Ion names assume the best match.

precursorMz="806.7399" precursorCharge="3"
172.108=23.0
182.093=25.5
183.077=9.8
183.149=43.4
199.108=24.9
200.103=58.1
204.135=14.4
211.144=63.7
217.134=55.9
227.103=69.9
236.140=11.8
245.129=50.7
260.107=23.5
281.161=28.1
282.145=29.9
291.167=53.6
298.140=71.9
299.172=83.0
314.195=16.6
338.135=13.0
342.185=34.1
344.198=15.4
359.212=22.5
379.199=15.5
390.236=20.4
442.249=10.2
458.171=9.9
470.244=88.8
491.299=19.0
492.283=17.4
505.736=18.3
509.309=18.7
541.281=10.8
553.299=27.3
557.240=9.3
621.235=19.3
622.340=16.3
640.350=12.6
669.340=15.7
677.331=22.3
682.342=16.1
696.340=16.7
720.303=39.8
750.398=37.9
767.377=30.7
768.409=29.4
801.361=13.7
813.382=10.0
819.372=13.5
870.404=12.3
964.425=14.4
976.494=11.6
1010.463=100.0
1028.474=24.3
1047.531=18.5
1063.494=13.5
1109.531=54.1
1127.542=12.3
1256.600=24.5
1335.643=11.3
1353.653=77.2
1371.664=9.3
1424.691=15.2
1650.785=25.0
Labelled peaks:
172.11: a2
182.09: b2-18
183.08: b2-17
183.15: int. PL-28
199.11: int. PE-28
200.10: b2
204.14: y2
211.14: int. PL
227.10: int. PE
260.11: int. MQ
281.16: b3-18
282.15: b3-17
291.17: y3
299.17: b3
342.19: int. PLM
379.20: b4-17
390.24: y4
470.24: int. PLMQ
491.30: b5-18
492.28: b5-17
505.74: y10-18^2+
509.31: b5
553.30: y5
622.34: b6-18
640.35: b6
669.34: y13^2+
682.34: y6
696.34: int. PLMQPE
750.40: b7-18
768.41: b7
813.38: y7
870.40: y8
976.49: b9-18
1010.46: y10-18
1028.47: y10
1109.53: y11-18
1127.54: y11
Best candidate: QAVPLMQPESPIVGTGMEYVSGK [very high, 99%]
Modifications: none
Calculated monoisotopic mass: 2417.1971 Da
Precursor error: +0.3 ppm
Matched intensity: 65%
Bonds covered: 15 of 22
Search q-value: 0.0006

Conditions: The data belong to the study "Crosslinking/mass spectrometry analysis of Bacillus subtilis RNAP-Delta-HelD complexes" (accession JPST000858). Sulfo-SDA photo-crosslinking, SDS-PAGE band excision, in-gel digestion, StageTip desalting; 10% injected directly, 90% SEC-fractionated (Superdex Peptide); C18 nanoLC, Orbitrap Fusion Lumos DDA, HCD, charge 3-7+. Experimental condition: organism: Bacillus subtilis; material: purified RNA polymerase complex; genotype: RNAP from helD and rpoE (delta) deletion strain; treatment: none (RNAP alone); extract: unfractionated digest (10%). The protein sample was treated with trypsin for digestion. Instrument | Orbitrap Fusion Lumos.